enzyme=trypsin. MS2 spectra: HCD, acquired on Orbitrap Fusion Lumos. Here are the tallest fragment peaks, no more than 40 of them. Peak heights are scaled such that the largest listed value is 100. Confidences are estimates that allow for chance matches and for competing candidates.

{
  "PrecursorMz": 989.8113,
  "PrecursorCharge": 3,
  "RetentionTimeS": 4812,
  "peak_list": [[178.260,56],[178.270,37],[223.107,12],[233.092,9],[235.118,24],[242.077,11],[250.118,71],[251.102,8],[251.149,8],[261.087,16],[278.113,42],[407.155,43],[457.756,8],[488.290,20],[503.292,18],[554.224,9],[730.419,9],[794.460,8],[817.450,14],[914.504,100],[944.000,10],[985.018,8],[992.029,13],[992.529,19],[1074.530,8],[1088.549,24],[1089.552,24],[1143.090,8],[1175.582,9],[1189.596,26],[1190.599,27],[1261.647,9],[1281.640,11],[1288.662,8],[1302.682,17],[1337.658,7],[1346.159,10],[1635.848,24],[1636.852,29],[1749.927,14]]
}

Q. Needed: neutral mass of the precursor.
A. 2966.412 Da, calculated as (m/z − 1.00728) × 3.

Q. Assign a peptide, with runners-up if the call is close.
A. NYEFMWNPHLGYILTC[+71.0371]PSNLGTGLR - very likely, 90%

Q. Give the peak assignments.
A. 235.12: internal-PH; 250.12: a2; 251.15: internal-HL; 261.09: b2-NH3; 278.11: b2; 407.16: b3; 457.76: y9++; 503.29: y5; 554.22: b4; 730.42: y7; 817.45: y8; 914.50: y9; 992.03: y18++; 992.53: y18++ isotope; 1088.55: y10; 1089.55: y10 isotope; 1189.60: y11; 1190.60: y11 isotope; 1302.68: y12; 1635.85: y15; 1636.85: y15 isotope

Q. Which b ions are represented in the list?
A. b2, b3 and b4.

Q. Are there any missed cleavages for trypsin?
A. None present.

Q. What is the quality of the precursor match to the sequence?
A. Computed m/z 989.8142, giving -2.9 ppm error.